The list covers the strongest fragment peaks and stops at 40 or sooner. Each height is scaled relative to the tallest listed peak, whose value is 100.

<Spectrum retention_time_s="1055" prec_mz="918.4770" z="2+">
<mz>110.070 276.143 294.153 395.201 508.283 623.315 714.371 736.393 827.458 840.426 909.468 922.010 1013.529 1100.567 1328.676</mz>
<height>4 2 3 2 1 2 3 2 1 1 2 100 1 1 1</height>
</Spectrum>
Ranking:
1. GVHTLDLSGELPEALER | toss-up, 50%
2. GVHTLDLSGEIPEALER | toss-up, 50%
Mass alone cannot separate the I and L versions.
Peak identities under the best match: 110.070 Imm-H | 714.371 y6 | 294.153 b3 | 395.201 b4 | 276.143 b3-H2O | 623.315 b6 | 736.393 b7 | 909.468 precursor-H2O++ | 1100.567 y10 | 827.458 y7 | 1013.529 y9 | 1328.676 y12 | 840.426 y15++ | 508.283 b5

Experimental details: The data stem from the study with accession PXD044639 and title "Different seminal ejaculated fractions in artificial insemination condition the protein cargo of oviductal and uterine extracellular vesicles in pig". The sample was taken from Sus scrofa domesticus. The peptides come from proteins digested with trypsin. Fragmented using CID.